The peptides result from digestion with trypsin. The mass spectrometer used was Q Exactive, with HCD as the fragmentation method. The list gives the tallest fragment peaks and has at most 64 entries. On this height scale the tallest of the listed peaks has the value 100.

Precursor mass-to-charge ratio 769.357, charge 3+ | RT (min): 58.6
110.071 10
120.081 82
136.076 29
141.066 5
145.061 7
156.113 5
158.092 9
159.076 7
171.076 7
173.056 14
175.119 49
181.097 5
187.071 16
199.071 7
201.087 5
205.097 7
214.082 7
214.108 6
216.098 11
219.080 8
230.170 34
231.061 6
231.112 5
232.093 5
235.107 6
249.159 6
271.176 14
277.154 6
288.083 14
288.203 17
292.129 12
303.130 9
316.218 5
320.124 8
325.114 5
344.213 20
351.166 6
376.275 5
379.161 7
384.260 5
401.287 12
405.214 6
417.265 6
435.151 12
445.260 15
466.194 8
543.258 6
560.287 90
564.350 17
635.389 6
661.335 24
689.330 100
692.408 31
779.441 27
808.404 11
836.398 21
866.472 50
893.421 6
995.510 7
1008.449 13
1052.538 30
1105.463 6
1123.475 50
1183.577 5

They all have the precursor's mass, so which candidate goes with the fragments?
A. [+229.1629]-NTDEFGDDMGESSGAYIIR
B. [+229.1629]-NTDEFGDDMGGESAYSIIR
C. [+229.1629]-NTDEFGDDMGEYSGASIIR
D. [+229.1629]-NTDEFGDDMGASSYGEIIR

Option A. Totals of matched b and y ions: 19 for A, 14 for B, 15 for C and 14 for D.

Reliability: firm
Peaks accounted for:
mz,ion
689.330,b4
560.287,b3
120.081,immonium F
866.472,y8
1123.475,b8
175.119,y1
230.170,tag ion
692.408,y6
1052.538,y10
136.076,immonium Y
779.441,y7
661.335,a4
836.398,b5
344.213,b1
288.203,y2
564.350,y4
187.071,internal GE
445.260,b2
173.056,internal GD
288.083,internal GDD
271.176,y2-NH3
1008.449,b7
292.129,internal GAY
401.287,y3
435.151,internal FGDD
216.098,internal SGA
808.404,a5
303.130,internal SSGA
158.092,y1-NH3
320.124,internal FGD
214.082,internal SSG-H2O
995.510,y9
379.161,internal SGAY
145.061,internal SG
159.076,internal GE-CO
205.097,internal FG
249.159,internal YI-CO
231.061,internal DD
277.154,internal YI
543.258,b3-NH3
405.214,internal GAYI
635.389,y5
235.107,internal AY
417.265,a2
893.421,b6
1105.463,b8-H2O
316.218,a1
1183.577,y11
232.093,internal SSG
384.260,y3-NH3